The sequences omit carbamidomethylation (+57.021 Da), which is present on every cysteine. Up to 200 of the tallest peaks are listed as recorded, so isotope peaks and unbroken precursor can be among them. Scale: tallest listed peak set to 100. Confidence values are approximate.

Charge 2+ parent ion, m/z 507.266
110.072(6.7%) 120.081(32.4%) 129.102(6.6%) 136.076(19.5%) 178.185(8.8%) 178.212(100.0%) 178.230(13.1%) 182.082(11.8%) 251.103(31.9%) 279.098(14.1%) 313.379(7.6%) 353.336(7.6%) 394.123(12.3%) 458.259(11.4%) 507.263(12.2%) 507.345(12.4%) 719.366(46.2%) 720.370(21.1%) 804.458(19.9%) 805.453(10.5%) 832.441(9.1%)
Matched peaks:
719.366  b6
120.081  imm(F)
720.370  b6 isotope
804.458  a7
136.076  imm(Y)
507.263  parent^2+
182.082  y1
458.259  b4
832.441  b7
Candidates:
#1 RLGMFNIY, probability 65%
#2 other, probability 35%

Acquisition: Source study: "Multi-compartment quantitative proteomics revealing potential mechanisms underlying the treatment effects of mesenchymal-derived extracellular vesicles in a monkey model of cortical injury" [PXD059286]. The biological material was derived from Macaca mulatta. Conditions of this sample: material: depleted plasma; health: cortical injury of primary motor cortex; time: 14 days after injury (before second infusion). The protease here was trypsin. Instrument used: Orbitrap Fusion Lumos. Fragmentation used: HCD.